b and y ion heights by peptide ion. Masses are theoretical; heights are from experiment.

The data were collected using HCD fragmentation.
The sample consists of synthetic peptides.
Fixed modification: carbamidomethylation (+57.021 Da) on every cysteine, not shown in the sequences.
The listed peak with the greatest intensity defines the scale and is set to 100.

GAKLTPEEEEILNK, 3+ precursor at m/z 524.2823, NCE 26
129.066, 6.0 = b2
147.113, 10.0 = y1
244.166, 1.0 = y4 2+
257.161, 5.0 = b3
261.156, 34.0 = y2
284.676, 15.0 = b6 2+
349.198, 13.0 = b7 2+
370.245, 11.0 = b4
373.208, 2.0 = y6 2+
374.240, 47.0 = y3
413.719, 10.0 = b8 2+
437.729, 2.0 = y7 2+
471.293, 100.0 = b5
478.240, 5.0 = b9 2+
487.324, 39.0 = y4
542.761, 6.0 = b10 2+
550.777, 43.0 = y9 2+
568.345, 5.0 = b6
599.304, 4.0 = b11 2+
601.301, 5.0 = y10 2+
616.366, 53.0 = y5
655.846, 2.0 = b12 2+
697.388, 45.0 = b7
712.867, 8.0 = b13 2+
721.891, 11.0 = y12 2+
745.409, 64.0 = y6
826.430, 24.0 = b8
874.452, 61.0 = y7
955.473, 11.0 = b9
1003.494, 8.0 = y8
1084.516, 13.0 = b10
1197.600, 5.0 = b11

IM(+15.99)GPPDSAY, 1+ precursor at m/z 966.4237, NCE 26
261.127, 3.0 = b2
318.148, 3.0 = b3
415.201, 3.0 = b4
512.254, 2.0 = b5
552.230, 6.0 = y5
627.281, 13.0 = b6
649.283, 55.0 = y6
706.304, 100.0 = y7
714.313, 16.0 = b7
785.350, 27.0 = b8
853.340, 8.0 = y8

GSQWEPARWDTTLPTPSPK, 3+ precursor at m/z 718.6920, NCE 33
145.061, 7.0 = b2
147.113, 6.0 = y1
244.166, 48.0 = y2
273.119, 13.0 = b3
313.679, 8.0 = y6 2+
331.198, 5.0 = y3
428.250, 45.0 = y4
459.199, 10.0 = b4
529.298, 8.0 = y5
588.241, 7.0 = b5
626.351, 67.0 = y6
699.872, 4.0 = y12 2+
739.435, 11.0 = y7
783.917, 100.0 = y14 2+
848.439, 40.0 = y15 2+
912.432, 4.0 = b8
941.478, 74.0 = y16 2+
1005.508, 4.0 = y17 2+
1056.557, 4.0 = y10
1213.538, 2.0 = b10
1242.636, 2.0 = y11

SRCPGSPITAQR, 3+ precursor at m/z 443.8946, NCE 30
175.119, 13.0 = y1
244.140, 4.0 = b2
279.626, 2.0 = b5 2+
303.178, 6.0 = y2
323.142, 12.0 = b6 2+
343.203, 18.0 = y6 2+
371.669, 15.0 = b7 2+
374.215, 17.0 = y3
404.171, 11.0 = b3
475.262, 100.0 = y4
558.245, 13.0 = b5
588.346, 25.0 = y5
645.277, 43.0 = b6
685.399, 30.0 = y6
772.431, 2.0 = y7
855.414, 3.0 = b8

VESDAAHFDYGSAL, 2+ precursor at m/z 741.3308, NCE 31
132.102, 71.0 = y1
203.139, 100.0 = y2
229.118, 97.0 = b2
290.171, 8.0 = y3
316.150, 9.0 = b3
431.177, 4.0 = b4
502.214, 6.0 = b5
510.256, 6.0 = y5
568.238, 7.0 = b10 2+
596.749, 6.0 = b11 2+
640.265, 12.0 = b12 2+
710.310, 22.0 = b7
857.379, 22.0 = b8
909.410, 11.0 = y8
972.406, 42.0 = b9
1135.469, 31.0 = b10
1166.511, 7.0 = y11
1192.491, 40.0 = b11
1253.543, 40.0 = y12
1279.523, 41.0 = b12
1350.560, 17.0 = b13

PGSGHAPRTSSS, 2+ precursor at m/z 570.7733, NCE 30
155.081, 14.0 = b2
242.114, 11.0 = b3
299.135, 10.0 = b4
421.709, 30.0 = y8 2+
436.194, 51.0 = b5
450.220, 17.0 = y9 2+
474.736, 16.0 = b10 2+
493.736, 47.0 = y10 2+
507.231, 54.0 = b6
518.252, 21.0 = b11 2+
522.247, 50.0 = y11 2+
634.315, 100.0 = y6
705.353, 80.0 = y7
842.411, 23.0 = y8
899.433, 18.0 = y9
948.465, 6.0 = b10
986.465, 9.0 = y10
1043.486, 22.0 = y11

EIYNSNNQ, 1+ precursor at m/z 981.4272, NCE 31
147.076, 38.0 = y1
243.134, 100.0 = b2
261.119, 93.0 = y2
406.197, 30.0 = b3
462.194, 31.0 = y4
576.237, 38.0 = y5
607.272, 46.0 = b5

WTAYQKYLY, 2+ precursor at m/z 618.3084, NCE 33
182.081, 100.0 = y1
288.134, 50.0 = b2
295.165, 42.0 = y2
359.171, 16.0 = b3
439.226, 3.0 = y6 2+
458.229, 4.0 = y3
471.229, 3.0 = b7 2+
522.235, 18.0 = b4
586.324, 70.0 = y4
650.293, 12.0 = b5
714.382, 26.0 = y5
778.388, 12.0 = b6
877.445, 23.0 = y6
941.452, 41.0 = b7
948.483, 33.0 = y7
1049.530, 22.0 = y8
1054.536, 11.0 = b8

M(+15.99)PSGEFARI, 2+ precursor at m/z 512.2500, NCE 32
132.102, 3.0 = y1
245.095, 38.0 = b2
253.658, 2.0 = y4 2+
288.203, 14.0 = y2
332.127, 6.0 = b3
359.240, 36.0 = y3
438.732, 39.0 = y8 2+
446.703, 10.0 = b8 2+
506.309, 63.0 = y4
518.192, 3.0 = b5
635.351, 16.0 = y5
692.373, 71.0 = y6
779.405, 100.0 = y7
876.457, 63.0 = y8

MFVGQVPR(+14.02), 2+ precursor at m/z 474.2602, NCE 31
189.135, 7.0 = y1
257.161, 2.0 = y4 2+
279.116, 47.0 = b2
286.187, 14.0 = y2
378.185, 3.0 = b3
385.256, 8.0 = y3
513.314, 9.0 = y4
570.336, 100.0 = y5
669.404, 99.0 = y6
816.473, 22.0 = y7

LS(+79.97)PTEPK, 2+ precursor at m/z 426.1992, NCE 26
147.113, 4.0 = y1
244.166, 81.0 = y2
281.090, 52.0 = b2
286.158, 14.0 = y5 2+
373.208, 3.0 = y3
474.256, 12.0 = y4
571.309, 100.0 = y5
608.233, 3.0 = b5
738.307, 17.0 = y6

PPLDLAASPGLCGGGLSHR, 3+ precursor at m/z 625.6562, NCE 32
175.119, 12.0 = y1
285.161, 2.0 = y5 2+
308.197, 9.0 = b3
312.178, 6.0 = y2
313.672, 3.0 = y6 2+
342.183, 9.0 = y7 2+
399.210, 14.0 = y3
422.198, 38.0 = y8 2+
423.224, 35.0 = b4
478.740, 6.0 = y9 2+
512.294, 6.0 = y4
536.308, 13.0 = b5
555.777, 48.0 = y11 2+
569.315, 12.0 = y5
599.293, 3.0 = y12 2+
607.345, 14.0 = b6
626.337, 27.0 = y6
678.382, 22.0 = b7
683.358, 100.0 = y7
765.414, 41.0 = b8
843.389, 88.0 = y8
919.488, 54.0 = b10
956.473, 7.0 = y9
1013.495, 18.0 = y10
1032.572, 17.0 = b11
1110.547, 9.0 = y11

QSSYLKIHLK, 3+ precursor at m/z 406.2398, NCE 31
147.113, 64.0 = y1
199.132, 8.0 = y3 2+
216.098, 5.0 = b2
255.674, 7.0 = y4 2+
260.197, 55.0 = y2
319.721, 21.0 = y5 2+
376.263, 51.0 = y6 2+
397.256, 73.0 = y3
457.795, 54.0 = y7 2+
479.261, 3.0 = b8 2+
501.311, 47.0 = y8 2+
510.340, 100.0 = y4
535.803, 22.0 = b9 2+
544.827, 31.0 = y9 2+
579.277, 2.0 = b5
638.435, 90.0 = y5
751.519, 49.0 = y6
914.582, 9.0 = y7

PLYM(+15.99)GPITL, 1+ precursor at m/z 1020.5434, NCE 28
211.144, 17.0 = b2
374.207, 45.0 = b3
443.286, 26.0 = y4
500.308, 42.0 = y5
521.243, 100.0 = b4
578.264, 59.0 = b5
647.343, 35.0 = y6
788.401, 77.0 = b7
810.407, 40.0 = y7
889.449, 60.0 = b8